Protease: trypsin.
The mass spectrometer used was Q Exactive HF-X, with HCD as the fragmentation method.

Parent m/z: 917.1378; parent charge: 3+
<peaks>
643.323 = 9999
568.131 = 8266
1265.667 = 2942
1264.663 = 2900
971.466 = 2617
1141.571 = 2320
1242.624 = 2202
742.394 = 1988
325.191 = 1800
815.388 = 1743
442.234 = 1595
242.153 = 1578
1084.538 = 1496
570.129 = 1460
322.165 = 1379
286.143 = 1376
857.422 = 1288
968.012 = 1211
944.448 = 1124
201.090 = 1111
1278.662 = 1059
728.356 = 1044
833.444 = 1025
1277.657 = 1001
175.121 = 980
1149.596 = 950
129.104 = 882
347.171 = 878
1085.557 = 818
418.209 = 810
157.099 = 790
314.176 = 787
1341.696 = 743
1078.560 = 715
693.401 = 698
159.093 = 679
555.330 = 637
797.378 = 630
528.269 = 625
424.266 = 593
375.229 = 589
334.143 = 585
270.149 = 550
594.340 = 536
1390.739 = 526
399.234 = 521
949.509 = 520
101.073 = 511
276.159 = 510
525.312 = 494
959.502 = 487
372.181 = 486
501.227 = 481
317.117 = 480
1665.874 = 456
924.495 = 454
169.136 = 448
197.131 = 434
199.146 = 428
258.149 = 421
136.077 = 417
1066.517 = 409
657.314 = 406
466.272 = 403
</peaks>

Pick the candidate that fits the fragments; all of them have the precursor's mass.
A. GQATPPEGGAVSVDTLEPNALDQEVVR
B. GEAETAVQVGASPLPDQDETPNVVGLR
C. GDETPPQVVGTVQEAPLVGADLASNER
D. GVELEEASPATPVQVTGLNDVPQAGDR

Option D.

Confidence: very high
Fragment assignments: immonium Q = 101.073, a2 = 129.104, b2 = 157.099, int. PV-CO = 169.136, y1 = 175.121, int. PV = 197.131, int. EA = 201.090, a3 = 258.149, int. PAT = 270.149, b3 = 286.143, y6²⁺ = 322.165, int. PVQ = 325.191, y3 = 347.171, int. ELE = 372.181, y4 = 418.209, int. LNDV = 442.234, int. PATPV = 466.272, int. ELEE = 501.227, int. PVQVT = 525.312, b5 = 528.269, y6 = 643.323, b6 = 657.314, b7 = 728.356, y7 = 742.394, b8-H2O = 797.378, b8 = 815.388, y16²⁺ = 833.444, y8 = 857.422, y19-NH3²⁺ = 959.502, y19²⁺ = 968.012, y9 = 971.466, b11-H2O = 1066.517, b11 = 1084.538, y11 = 1141.571, y12 = 1242.624, y13 = 1341.696, y16 = 1665.874